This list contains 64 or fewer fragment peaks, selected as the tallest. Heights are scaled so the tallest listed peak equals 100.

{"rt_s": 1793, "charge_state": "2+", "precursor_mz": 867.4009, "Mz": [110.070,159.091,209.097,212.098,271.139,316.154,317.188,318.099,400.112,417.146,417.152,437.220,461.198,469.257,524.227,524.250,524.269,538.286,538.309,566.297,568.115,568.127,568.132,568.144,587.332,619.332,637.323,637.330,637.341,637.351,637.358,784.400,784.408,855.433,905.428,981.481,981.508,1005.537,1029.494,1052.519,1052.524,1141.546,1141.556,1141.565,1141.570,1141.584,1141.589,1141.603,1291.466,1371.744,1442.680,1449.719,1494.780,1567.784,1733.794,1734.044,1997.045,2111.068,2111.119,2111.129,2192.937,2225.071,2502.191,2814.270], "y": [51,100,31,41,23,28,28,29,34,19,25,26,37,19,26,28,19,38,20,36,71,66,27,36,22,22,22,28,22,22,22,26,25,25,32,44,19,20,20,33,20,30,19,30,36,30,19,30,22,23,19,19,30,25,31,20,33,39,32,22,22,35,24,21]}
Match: LSDLHAFAGSAAWDDSA 90%
Modified residues: none | Elemental formula: C76H108N20O27 | Calculated mass: 1732.7693 Da | Matched intensity: 30% | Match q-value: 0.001 | Taxon: Homo sapiens | Measured neutral mass: 1732.787 Da
Identified fragments:
110.070 Imm-H
159.091 Imm-W
316.154 b3
318.099 int DDS
417.146 int WDD
437.220 int DLHA
469.257 int LHAF
566.297 b5
619.332 b6-H2O
637.330 b6
784.400 b7
855.433 b8
981.481 b10-H2O
1052.519 b11-H2O
1141.565 b12
1442.680 b14
1733.794 precursor

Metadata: Biological source: Homo sapiens. Experimental condition: run type: fraction series; strain: IHW09100; material: HLA-homozygous B lymphoblastoid cells; medium: RPMI with 15% fetal bovine serum and sodium pyruvate; extract: HLA-DQ-bound peptides (SPVL3 antibody affinity eluate); fraction: RP-HPLC fraction 22. The spectra come from peptides that were not subjected to protease digestion. Spectra from TripleTOF 5600.